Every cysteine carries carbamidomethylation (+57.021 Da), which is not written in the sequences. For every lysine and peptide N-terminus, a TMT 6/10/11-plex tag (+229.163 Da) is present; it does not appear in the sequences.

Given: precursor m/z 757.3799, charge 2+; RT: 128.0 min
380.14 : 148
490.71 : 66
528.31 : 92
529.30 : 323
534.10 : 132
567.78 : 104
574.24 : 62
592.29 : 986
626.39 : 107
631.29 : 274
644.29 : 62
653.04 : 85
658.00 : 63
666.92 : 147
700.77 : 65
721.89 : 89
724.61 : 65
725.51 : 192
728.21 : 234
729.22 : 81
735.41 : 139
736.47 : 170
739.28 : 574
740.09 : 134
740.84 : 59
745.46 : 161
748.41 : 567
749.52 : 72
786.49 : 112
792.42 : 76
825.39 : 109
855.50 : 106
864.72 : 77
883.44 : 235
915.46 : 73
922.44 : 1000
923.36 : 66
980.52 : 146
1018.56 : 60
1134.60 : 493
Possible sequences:
1. CTTPPPPPGPTY [99%]
Mods: only the fixed ones; Elemental formula: C66[13C]4H105N14[15N]O20S; Error: -2.2 ppm; Intensity explained: 60%; Backbone bonds with an ion: 6 of 11; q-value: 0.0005; Protein's organism: Rattus norvegicus; Neutral mass: 1512.745 Da; Termini: one end was not made by the enzyme; Order not fixed by the main ion series: C1-T3, P8-G9, P10-Y12
Identified fragments: [(380.14, "y3"), (534.10, "y5"), (631.29, "y6"), (728.21, "y7"), (825.39, "y8"), (922.44, "y9"), (592.29, "b3"), (786.49, "b5"), (883.44, "b6"), (980.52, "b7"), (1134.60, "b9"), (574.24, "b3-H2O"), (748.41, "precursor-H2O++"), (729.22, "y7 isotope"), (923.36, "y9 isotope")]

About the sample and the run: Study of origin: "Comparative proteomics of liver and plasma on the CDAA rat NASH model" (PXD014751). The material is from Rattus norvegicus. Conditions of this sample: strain: Han Wistar (RjHan:WI); time: 12 weeks on diet; diet: CDAA and CSAA animals mixed in one TMT plex. Digest: trypsin. Precursors were fragmented using CID; instrument: Orbitrap Fusion Lumos. The fragment scans are low resolution (about ±0.5 m/z).